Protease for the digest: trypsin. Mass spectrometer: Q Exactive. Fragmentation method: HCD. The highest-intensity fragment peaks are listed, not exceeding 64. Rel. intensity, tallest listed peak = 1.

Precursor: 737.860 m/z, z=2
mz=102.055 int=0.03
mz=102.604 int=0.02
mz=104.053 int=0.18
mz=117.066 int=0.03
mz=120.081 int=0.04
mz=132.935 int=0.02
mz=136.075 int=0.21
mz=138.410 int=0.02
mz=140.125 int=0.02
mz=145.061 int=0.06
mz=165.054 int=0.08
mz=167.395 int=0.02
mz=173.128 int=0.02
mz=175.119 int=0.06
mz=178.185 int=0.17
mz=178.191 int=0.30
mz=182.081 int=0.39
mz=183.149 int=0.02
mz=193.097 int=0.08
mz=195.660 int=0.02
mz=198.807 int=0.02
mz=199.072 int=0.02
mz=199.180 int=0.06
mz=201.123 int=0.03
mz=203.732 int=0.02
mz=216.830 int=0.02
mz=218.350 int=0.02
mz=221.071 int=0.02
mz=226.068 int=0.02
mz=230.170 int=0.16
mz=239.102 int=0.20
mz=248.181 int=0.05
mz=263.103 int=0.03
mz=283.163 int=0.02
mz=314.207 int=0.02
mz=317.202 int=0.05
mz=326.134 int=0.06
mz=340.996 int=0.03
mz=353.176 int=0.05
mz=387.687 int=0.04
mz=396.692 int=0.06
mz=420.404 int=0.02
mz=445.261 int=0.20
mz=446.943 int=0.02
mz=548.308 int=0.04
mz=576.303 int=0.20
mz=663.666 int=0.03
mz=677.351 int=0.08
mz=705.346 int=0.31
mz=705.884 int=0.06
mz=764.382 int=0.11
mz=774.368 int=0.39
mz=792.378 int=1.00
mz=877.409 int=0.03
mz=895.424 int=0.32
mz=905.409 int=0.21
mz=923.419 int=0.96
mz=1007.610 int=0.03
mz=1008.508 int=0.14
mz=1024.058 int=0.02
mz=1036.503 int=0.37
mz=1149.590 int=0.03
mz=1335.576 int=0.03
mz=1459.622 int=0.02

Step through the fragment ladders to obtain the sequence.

Precursor (2+) at m/z 737.860: neutral mass 1473.705 Da.

Reading from the C-terminal end, the y series starts at water plus a proton (19.018):
y1 182.081: +163.063 = Y
y2 239.102: +57.021 = G
y3 326.134: +87.032 = S
Intact peptide (MH+) less the final y ion: 1148.58 = a stretch that the mass alone does not identify

b-ion ladder, read starting at the N-terminus, from a single proton (1.007):
b1 317.202: +316.195 = S with the terminal +229.16
b2 445.261: +128.059 = Q
b3 576.303: +131.042 = M
b4 705.346: +129.043 = E
b5 792.378: +87.032 = S
b6 923.419: +131.041 = M
b7 1036.503: +113.084 = L/I
b8 1149.590: +113.087 = L/I
Step from the final b ion to the whole peptide (MH+ - H2O): 307.11 = tentatively C(+57.02) + F, order unknown

The matched peptide is [TMT6plex]-SQMESMLISGY, calculated mass 1473.705 Da. The masses do not tell L from I, so that choice is not read from the ladders.

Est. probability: 99%
Interpreted peaks: imm E = 102.055, imm M = 104.053, internal SG-CO = 117.066, imm Y = 136.075, internal SG = 145.061, internal IS-CO = 173.128, y(1) = 182.081, internal IS = 201.123, intact tag = 230.170, y(2) = 239.102, internal LIS = 314.207, b(1) = 317.202, y(3) = 326.134, b(2) = 445.261, a(3) = 548.308, b(3) = 576.303, a(4) = 677.351, b(4) = 705.346, a(5) = 764.382, b(5)-H2O = 774.368, b(5) = 792.378, a(6) = 895.424, b(6)-H2O = 905.409, b(6) = 923.419, a(7) = 1008.508, b(7) = 1036.503, b(8) = 1149.590